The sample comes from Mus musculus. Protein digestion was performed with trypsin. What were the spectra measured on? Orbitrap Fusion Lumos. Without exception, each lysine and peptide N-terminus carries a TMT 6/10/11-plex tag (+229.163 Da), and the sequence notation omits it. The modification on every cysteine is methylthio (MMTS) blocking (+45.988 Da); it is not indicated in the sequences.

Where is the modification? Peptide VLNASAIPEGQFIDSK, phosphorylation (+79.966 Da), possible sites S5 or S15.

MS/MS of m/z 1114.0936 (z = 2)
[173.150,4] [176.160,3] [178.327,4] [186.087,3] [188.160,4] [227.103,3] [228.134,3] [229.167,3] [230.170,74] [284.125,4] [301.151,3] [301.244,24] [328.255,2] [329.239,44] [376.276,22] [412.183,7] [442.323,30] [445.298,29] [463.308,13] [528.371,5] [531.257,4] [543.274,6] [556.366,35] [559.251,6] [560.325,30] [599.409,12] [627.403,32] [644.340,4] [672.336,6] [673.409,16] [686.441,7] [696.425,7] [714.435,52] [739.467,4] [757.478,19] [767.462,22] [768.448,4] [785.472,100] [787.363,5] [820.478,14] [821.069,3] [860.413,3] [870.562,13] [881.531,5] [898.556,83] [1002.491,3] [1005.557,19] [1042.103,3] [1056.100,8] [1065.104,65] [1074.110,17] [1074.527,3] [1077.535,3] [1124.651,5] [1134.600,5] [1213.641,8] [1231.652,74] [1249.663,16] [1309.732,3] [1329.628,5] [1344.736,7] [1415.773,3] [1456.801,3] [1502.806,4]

Looking at b5 at 714.435, b6 at 785.472 and b7 at 898.556, the match is with S15, not with S5. The modification is on S15: VLNASAIPEGQFIDS[Phospho]K.

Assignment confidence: 0.99
Explained peaks: 186.09 int NA; 227.10 int PE; 228.13 int LN; 230.17 tag ion; 284.13 int PEG; 301.24 a1; 329.24 b1; 376.28 y1; 412.18 int PEGQ; 442.32 b2; 445.30 y2-H3PO4; 528.37 a3; 543.27 y2; 556.37 b3; 559.25 int PEGQF; 560.33 y3-H3PO4; 599.41 a4; 627.40 b4; 672.34 int PEGQFI; 673.41 y4-H3PO4; 686.44 a5; 696.43 b5-H2O; 714.44 b5; 757.48 a6; 767.46 b6-H2O; 768.45 b6-NH3; 785.47 b6; 820.48 y5-H3PO4; 870.56 a7; 881.53 b7-NH3; 898.56 b7; 1005.56 y7-H3PO4; 1065.10 precursor-H3PO4 2+; 1124.65 b9; 1134.60 y8-H3PO4; 1231.65 y9-H3PO4; 1309.73 b11; 1329.63 y9; 1344.74 y10-H3PO4; 1415.77 y11-H3PO4; 1456.80 b12; 1502.81 y12-H3PO4